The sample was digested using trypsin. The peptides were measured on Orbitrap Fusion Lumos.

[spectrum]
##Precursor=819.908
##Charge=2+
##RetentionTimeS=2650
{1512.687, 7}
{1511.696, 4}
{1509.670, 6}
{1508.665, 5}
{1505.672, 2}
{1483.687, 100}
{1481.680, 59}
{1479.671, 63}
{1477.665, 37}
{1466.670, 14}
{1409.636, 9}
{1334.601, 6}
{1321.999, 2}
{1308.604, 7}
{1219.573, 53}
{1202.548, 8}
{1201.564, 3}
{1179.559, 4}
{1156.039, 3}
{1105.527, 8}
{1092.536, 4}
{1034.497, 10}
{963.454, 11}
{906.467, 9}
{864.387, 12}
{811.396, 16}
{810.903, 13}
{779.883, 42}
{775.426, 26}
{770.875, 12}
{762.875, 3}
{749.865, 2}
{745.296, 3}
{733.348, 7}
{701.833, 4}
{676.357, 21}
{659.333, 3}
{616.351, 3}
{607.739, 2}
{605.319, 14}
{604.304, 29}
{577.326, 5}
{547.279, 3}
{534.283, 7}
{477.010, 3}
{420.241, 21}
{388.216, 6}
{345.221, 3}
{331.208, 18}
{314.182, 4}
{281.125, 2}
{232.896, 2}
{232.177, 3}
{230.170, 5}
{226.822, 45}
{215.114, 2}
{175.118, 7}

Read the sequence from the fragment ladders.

From precursor m/z 819.908 and charge 2+, the neutral mass comes to 1637.801 Da.

The y series goes from the C-terminus, and its starting value is water plus a proton (19.018):
y1 175.118: +156.100 = R
y? 331.208: +156.090 = a gap, perhaps R, or G + V
y? 547.279: +216.071 = a gap, perhaps D + T, or E + S
y? 604.304: +57.025 = G
y? 733.348: +129.044 = E
y? 864.387: +131.039 = M
y? 963.454: +99.067 = V
y? 1034.497: +71.043 = A
y? 1105.527: +71.030 = A
y? 1219.573: +114.046 = N
From: last y ion; to: whole peptide (MH+); difference: 419.24 = D with the terminal +304.21

In the b series, reading runs from the N-terminus and begins at a proton (1.007):
b1 420.241: +419.234 = D with the terminal +304.21
b2 534.283: +114.042 = N
b3 605.319: +71.036 = A
b4 676.357: +71.038 = A
b5 775.426: +99.069 = V
b6 906.467: +131.041 = M
b? 1092.536: +186.069 = a gap, perhaps W, or A + D, or E + G
b? 1179.559: +87.023 = S
b? 1308.604: +129.045 = E
Spacing between the final b ion and MH+ minus water: 312.19 = perhaps R + R

Together the steps give [+304.2071]-DNAAVMEGSE[gap 156.090]R, with each open stretch written as its mass.

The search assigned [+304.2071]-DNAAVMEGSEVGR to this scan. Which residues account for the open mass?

156.090 = VG (calculated 156.090)
The whole peptide comes to 1637.800 Da, against 1637.801 measured.

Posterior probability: 99%
Interpreted peaks:
  175.118 y1
  331.208 y3
  547.279 y5
  604.304 y6
  733.348 y7
  864.387 y8
  963.454 y9
  1034.497 y10
  1105.527 y11
  1219.573 y12
  420.241 b1
  534.283 b2
  605.319 b3
  676.357 b4
  775.426 b5
  906.467 b6
  1092.536 b8
  1179.559 b9
  1308.604 b10
  215.114 y2-NH3
  314.182 y3-NH3
  1201.564 y12-H2O
  1202.548 y12-NH3
  659.333 b4-NH3
  577.326 a3
  810.903 precursor-H2O++
  811.396 precursor-NH3++